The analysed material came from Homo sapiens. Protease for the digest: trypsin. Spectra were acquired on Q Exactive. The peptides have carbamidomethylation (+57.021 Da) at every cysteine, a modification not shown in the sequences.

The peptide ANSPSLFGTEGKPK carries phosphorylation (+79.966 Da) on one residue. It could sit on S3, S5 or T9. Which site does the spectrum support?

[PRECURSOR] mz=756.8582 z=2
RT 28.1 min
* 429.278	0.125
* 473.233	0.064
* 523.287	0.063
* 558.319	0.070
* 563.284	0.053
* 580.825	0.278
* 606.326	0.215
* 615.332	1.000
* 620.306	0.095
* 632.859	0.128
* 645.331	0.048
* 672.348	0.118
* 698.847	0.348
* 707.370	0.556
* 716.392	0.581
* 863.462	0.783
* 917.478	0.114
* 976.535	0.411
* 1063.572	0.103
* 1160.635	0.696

Answer: S3 (ANS[Phospho]PSLFGTEGKPK). The ions y11++ at 580.825, y10+ at 1063.572 and y11+ at 1160.635 fit S3 and not S5. There is a fit between y7+ at 716.392, y8+ at 863.462 and y11+ at 1160.635 and S3, and none between y7+ at 716.392, y8+ at 863.462 and y11+ at 1160.635 and T9.

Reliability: 99%
Ion assignments:
| m/z | ion |
|---|---|
| 429.28 | y4+ |
| 558.32 | y5+ +E |
| 716.39 | y7+ +GT |
| 863.46 | y8+ +F |
| 976.54 | y9+ +L |
| 1063.57 | y10+ +S |
| 1160.64 | y11+ +P |
| 580.83 | y11++ |
| 523.29 | y10-H2O++ |
| 615.33 | y12-H3PO4++ |
| 672.35 | y13-H3PO4++ |